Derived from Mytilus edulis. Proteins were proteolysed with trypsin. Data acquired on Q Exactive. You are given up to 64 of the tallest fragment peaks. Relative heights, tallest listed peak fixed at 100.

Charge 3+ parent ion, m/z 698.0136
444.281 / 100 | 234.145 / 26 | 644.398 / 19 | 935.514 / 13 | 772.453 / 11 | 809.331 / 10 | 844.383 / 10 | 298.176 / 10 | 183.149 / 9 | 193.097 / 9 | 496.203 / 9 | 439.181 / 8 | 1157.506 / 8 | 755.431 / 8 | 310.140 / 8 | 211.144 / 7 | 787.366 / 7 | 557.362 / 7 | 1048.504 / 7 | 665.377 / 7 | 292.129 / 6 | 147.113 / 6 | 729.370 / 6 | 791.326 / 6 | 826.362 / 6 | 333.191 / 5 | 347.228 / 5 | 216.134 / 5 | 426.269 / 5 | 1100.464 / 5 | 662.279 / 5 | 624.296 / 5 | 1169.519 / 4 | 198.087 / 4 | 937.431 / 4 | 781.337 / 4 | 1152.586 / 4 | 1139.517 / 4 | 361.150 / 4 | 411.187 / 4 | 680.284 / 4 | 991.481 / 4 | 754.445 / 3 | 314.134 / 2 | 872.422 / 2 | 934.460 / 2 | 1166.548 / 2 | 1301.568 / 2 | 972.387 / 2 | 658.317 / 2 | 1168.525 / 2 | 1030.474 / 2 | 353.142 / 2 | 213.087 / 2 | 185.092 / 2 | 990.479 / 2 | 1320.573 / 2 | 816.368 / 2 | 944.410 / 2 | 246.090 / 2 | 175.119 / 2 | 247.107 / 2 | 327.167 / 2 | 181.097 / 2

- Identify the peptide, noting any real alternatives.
  GYKPPDEGPSEYQSIPLSK [0.99]

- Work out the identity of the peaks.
  - 147.113: y1
- 183.149: internal IP-CO
- 185.092: internal PS
- 193.097: a2
- 211.144: internal IP
- 213.087: internal PD
- 216.134: y2-H2O
- 234.145: y2
- 292.129: internal YQ
- 298.176: internal SIP
- 310.140: internal PPD
- 314.134: internal PSE
- 347.228: y3
- 426.269: y4-H2O
- 439.181: internal PPDE
- 444.281: y4
- 496.203: internal PPDEG
- 557.362: y5
- 644.398: y6
- 658.317: b6
- 754.445: y7-H2O
- 755.431: y7-NH3
- 772.453: y7
- 787.366: b7
- 816.368: b15-NH3^2
- 844.383: b8
- 872.422: y16^2
- 935.514: y8
- 1157.506: b11
- 1320.573: b12

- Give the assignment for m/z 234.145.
  m/z 234.145 is labelled y2, which refers to the last 2 residues (SK), charge 1+.

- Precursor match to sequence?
  The calculated m/z comes out at 698.0126, for an error of +1.4 ppm.

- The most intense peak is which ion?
  The ion y4 accounts for m/z 444.281: the last 4 residues (PLSK), charge 1+.

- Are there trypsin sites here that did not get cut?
  Missed sites: 0.